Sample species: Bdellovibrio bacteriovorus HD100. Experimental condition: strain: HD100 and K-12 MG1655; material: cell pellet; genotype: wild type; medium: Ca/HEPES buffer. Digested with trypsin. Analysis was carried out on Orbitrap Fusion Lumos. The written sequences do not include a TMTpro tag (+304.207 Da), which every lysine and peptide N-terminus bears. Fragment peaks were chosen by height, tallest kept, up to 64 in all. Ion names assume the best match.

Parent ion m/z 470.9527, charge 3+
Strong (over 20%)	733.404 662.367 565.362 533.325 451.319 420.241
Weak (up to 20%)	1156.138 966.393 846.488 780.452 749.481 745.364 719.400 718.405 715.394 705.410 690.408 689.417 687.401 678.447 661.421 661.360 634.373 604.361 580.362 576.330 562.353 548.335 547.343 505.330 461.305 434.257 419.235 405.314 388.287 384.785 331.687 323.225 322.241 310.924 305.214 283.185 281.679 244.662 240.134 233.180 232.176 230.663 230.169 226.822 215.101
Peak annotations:
- y1, 451.319
- y2, 565.362
- y2²⁺, 283.185
- y3, 678.447
- y4, 749.481
- b1, 420.241
- b2, 533.325
- b3, 662.367
- b4, 733.404
- b5, 846.488
- y2-NH3, 548.335
- y3-NH3, 661.421
- b4-H2O, 715.394
- a2, 505.330
- a3, 634.373
- a4, 705.410
- whole tag, 305.214
Interpretation: DIEALNK, confident
Modifications: only the fixed ones
Calculated mass: 1409.8375 Da
Precursor mass error: -0.9 ppm
Intensity explained: 76%
Bond coverage: 6 of 6
From protein: TIGR03545 family protein (Bd2946, Q6MJ40)
Residues: 222-228
Order not shown by the fragments: none